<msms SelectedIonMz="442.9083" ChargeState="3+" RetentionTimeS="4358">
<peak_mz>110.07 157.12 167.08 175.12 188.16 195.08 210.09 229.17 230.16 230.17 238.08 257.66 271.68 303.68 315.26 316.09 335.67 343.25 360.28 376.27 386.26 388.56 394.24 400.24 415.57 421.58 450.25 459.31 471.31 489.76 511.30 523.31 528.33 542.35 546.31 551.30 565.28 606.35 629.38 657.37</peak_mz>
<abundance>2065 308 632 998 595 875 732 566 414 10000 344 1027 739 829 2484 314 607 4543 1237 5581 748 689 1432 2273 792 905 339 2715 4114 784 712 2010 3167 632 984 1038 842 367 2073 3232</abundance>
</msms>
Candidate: [+229.1629]-LQGEM[+15.9949]M[+15.9949]K[+229.1629]
Conf.: 0.99
Molecular formula: C50[13C]8H101N11[15N]2O17S2
Calculated monoisotopic mass: 1325.7089 Da
Cleavages seen: 6 of 6
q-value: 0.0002
What each peak is: intact tag 230.17; y3-CH4SO^2 303.68; a1 315.26; y3^2 335.67; b1 343.25; y1 376.27; prec-CH4SO^3 421.58; y2-CH4SO 459.31; b2 471.31; b3-NH3 511.30; y2 523.31; b3 528.33; y3-CH4SO 606.35; a4 629.38; b4 657.37

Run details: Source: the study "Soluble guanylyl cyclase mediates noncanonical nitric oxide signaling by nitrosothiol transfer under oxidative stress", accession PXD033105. The study covers Mus musculus and Rattus norvegicus. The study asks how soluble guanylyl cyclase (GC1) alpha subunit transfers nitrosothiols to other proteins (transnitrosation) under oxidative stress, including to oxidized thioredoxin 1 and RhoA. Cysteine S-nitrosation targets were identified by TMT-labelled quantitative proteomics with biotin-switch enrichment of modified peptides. Enzymatic digestion was performed using trypsin. Run on Q Exactive HF.